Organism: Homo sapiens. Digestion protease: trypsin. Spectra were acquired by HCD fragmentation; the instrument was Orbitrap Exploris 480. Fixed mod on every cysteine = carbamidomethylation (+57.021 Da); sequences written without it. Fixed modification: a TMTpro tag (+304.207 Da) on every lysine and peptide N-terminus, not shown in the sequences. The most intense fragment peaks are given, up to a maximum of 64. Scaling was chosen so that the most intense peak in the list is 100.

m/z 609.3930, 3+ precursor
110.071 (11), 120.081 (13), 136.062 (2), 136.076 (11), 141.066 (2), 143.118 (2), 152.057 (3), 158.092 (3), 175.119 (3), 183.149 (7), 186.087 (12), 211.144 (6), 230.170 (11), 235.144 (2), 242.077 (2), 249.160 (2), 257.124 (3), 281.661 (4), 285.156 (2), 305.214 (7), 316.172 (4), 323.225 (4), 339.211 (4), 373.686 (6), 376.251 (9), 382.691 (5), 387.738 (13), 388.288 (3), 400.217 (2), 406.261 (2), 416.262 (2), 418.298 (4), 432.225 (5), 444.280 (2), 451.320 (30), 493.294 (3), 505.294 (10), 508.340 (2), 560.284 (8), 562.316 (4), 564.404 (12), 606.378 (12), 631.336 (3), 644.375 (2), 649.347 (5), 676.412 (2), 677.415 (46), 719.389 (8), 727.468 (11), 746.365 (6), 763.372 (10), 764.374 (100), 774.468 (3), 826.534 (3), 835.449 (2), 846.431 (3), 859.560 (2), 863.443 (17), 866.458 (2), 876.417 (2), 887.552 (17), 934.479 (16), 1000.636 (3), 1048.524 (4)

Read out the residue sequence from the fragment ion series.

The precursor has m/z 609.3930 and charge 3+, which gives a neutral mass of 1825.157 Da.

y-ion ladder, read starting at the C-terminus, from H2O plus a proton (19.018):
y1 451.320: +432.302 = K(+304.21)
y2 564.404: +113.084 = L/I
y3 727.468: +163.064 = Y
y4 826.534: +99.066 = V
From the last y ion up to MH+: 999.63 = residues left unassigned

From the N-terminus, the b series, with one proton (1.007) as its origin:
b1 406.261: +405.254 = T with the terminal +304.21
b2 493.294: +87.033 = S
b3 606.378: +113.084 = L/I
b4 677.415: +71.037 = A
b5 774.468: +97.053 = P
b6 887.552: +113.084 = L/I
b7 1000.636: +113.084 = L/I

Match = TSLAPIIVYIK, mass (calc.) = 1825.157 Da. The ladders do not distinguish L from I.

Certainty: 99%
Identified fragments:
- y1, 451.320
- y2, 564.404
- y3, 727.468
- y4, 826.534
- b1, 406.261
- b2, 493.294
- b3, 606.378
- b4, 677.415
- b5, 774.468
- b6, 887.552
- b7, 1000.636
- a6, 859.560
- imm Y, 136.076
- tag ion, 305.214